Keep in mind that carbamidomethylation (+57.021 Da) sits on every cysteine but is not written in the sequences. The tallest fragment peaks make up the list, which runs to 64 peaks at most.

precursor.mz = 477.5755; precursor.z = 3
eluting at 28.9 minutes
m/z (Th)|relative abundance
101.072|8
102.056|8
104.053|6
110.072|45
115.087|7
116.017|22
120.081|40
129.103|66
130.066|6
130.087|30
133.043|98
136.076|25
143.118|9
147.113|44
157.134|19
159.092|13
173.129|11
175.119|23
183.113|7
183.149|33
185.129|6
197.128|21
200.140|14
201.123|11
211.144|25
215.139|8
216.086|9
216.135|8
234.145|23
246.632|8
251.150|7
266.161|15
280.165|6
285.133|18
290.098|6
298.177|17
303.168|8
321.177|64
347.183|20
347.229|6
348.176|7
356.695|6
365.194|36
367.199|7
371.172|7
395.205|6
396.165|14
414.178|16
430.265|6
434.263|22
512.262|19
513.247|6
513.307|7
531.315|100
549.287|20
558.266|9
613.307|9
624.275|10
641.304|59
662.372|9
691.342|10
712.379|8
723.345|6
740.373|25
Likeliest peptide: NIHFEVCPLSSK (confidence 99%)
Chemical formula: C63H99N17O19S; Calculated mass: 1429.7024 Da; Error: +1.6 ppm; Bond coverage: 9 of 11; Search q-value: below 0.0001; Protein's organism: Echinococcus multilocularis; Neutral mass: 1429.705 Da
Fragment matches: 531.315 is y5; 133.043 is immonium C(cam); 129.103 is y1-H2O; 321.177 is y3; 641.304 is b5; 110.072 is immonium H; 147.113 is y1; 120.081 is immonium F; 365.194 is b3; 183.149 is int(PL-CO); 130.087 is y1-NH3; 740.373 is b6; 211.144 is int(PL); 234.145 is y2; 434.263 is y4; 347.183 is b3-H2O; 512.262 is b4; 285.133 is int(HF); 298.177 is int(PLS); 414.178 is int(HFE); 266.161 is y5++; 200.140 is a2; 396.165 is int(HFE-H2O); 201.123 is int(LS); 173.129 is int(LS-CO); 691.342 is y6; 624.275 is b5-NH3; 613.307 is a5; 102.056 is immonium E; 712.379 is a6; 303.168 is y3-H2O; 216.135 is y2-H2O; 513.307 is y5-H2O; 251.150 is int(IH); 183.113 is int(LS-H2O); 723.345 is b6-NH3; 513.247 is int(HFEV); 280.165 is int(PLS-H2O)

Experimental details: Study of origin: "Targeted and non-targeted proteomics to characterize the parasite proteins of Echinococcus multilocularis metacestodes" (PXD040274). The material is from Echinococcus multilocularis. The digest was prepared with trypsin. Acquired with HCD fragmentation.